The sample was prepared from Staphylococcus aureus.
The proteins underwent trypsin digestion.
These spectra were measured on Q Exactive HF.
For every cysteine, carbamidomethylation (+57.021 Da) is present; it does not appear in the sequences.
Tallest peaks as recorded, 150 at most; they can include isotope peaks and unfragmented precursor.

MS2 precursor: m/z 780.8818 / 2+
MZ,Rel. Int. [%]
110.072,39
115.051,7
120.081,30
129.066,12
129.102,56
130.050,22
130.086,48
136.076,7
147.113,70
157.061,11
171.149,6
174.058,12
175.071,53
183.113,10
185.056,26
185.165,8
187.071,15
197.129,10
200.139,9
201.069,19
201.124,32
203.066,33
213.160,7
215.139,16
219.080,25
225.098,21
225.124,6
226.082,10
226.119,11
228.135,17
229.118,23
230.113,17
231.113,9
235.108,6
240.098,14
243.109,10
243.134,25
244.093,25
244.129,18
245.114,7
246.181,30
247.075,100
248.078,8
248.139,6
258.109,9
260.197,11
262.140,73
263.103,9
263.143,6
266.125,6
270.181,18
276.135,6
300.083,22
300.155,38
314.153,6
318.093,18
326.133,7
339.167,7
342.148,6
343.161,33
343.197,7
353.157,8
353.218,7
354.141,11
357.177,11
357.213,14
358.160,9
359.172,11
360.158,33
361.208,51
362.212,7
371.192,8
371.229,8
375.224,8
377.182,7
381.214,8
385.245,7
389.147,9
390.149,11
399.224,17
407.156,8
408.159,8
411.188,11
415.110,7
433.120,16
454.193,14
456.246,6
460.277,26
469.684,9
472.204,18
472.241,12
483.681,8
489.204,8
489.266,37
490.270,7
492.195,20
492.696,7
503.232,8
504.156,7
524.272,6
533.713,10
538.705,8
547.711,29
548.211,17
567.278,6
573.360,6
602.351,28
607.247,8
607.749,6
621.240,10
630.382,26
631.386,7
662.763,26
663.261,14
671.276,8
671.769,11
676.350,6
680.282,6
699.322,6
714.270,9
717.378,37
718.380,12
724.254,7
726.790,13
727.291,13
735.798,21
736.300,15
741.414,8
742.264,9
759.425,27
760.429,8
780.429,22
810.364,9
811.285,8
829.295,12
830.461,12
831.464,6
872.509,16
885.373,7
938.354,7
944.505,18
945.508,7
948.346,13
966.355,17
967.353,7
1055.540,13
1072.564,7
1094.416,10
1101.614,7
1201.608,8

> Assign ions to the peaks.
147.11 y_1 +K, 246.18 y_2 +V, 375.22 y_3 +E, 489.27 y_4 +N, 602.35 y_5 +I, 717.38 y_6 +D, 830.46 y_7 +I, 944.51 y_8 +N, 1072.56 y_9 +Q, 1201.61 y_10 +E, 247.08 b_2 +MD, 360.16 b_3 +L, 489.20 b_4 +E, 129.10 y_1-H2O, 130.09 y_1-NH3, 357.21 y_3-H2O, 472.24 y_4-NH3, 1055.54 y_9-NH3, 342.15 b_3-H2O, 714.27 b_6-NH3, 219.08 a_2, 339.17 internal-INE-H2O, 343.16 internal-NID, 357.18 internal-INE, 358.16 internal-DLE, 371.19 internal-LEQ, 456.25 internal-NIDI, 472.20 internal-DINE, 248.08 b_2 iso1, 490.27 y_4 iso1, 718.38 y_6 iso1, 831.46 y_7 iso1, 945.51 y_8 iso1

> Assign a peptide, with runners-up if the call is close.
MDLEQNIDINEVK - very high
Further peaks fit a co-eluting peptide: DSDDATHSHQFTQIEGLVVDK/3 at m/z 781.37, with 203.07 b_2, 262.14 y_2, 318.09 b_3, 361.21 y_3, 433.12 b_4, 460.28 y_4, 504.16 b_5, 573.36 y_5, 630.38 y_6, 742.26 b_7, 759.43 y_7, 829.30 b_8, 872.51 y_8, 966.36 b_9, 1094.42 b_10, 1101.61 y_10